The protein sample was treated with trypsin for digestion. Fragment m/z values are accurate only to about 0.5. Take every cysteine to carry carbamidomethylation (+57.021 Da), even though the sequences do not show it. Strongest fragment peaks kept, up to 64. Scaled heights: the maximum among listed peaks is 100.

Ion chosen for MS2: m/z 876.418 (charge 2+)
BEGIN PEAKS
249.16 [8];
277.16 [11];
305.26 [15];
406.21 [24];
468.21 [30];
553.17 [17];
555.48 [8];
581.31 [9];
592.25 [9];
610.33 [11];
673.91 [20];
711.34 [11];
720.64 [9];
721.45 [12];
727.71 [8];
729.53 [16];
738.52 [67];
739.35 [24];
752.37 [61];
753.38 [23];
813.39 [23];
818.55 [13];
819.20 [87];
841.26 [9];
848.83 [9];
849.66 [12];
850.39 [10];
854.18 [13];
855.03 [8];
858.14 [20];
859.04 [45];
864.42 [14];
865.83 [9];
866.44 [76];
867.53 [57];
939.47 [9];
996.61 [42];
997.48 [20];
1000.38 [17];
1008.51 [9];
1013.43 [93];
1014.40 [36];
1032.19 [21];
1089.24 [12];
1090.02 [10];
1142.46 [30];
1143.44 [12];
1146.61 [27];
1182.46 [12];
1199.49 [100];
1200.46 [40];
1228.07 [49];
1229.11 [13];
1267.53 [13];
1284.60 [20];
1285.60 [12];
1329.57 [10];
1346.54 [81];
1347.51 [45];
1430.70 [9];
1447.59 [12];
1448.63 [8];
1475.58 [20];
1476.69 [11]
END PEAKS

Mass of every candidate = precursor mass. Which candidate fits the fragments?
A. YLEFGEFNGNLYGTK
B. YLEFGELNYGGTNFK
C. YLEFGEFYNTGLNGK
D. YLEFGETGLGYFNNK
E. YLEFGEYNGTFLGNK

Option A. How many b and y ions does each candidate match? 20 for A, 12 for B, 13 for C, 13 for D and 13 for E.

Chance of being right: 0.99
Peak assignments: 1199.49 -> y11, 1013.43 -> y9, 1346.54 -> y12, 866.44 -> y8, 738.52 -> y13^2, 752.37 -> y7, 1347.51 -> y12 M+1, 1200.46 -> y11 M+1, 1014.40 -> y9 M+1, 1142.46 -> y10, 468.21 -> y4, 406.21 -> b3, 753.38 -> y7 M+1, 1475.58 -> y13, 673.91 -> y12^2, 1284.60 -> b11, 1000.38 -> b8, 553.17 -> b4, 305.26 -> y3, 1267.53 -> b11-17, 1182.46 -> y11-17, 1447.59 -> b12, 1285.60 -> b11 M+1, 1143.44 -> y10 M+1, 277.16 -> b2, 711.34 -> a6, 610.33 -> b5, 1476.69 -> y13 M+1, 1329.57 -> y12-17, 592.25 -> b5-18, 581.31 -> y5, 249.16 -> a2, 1448.63 -> b12 M+1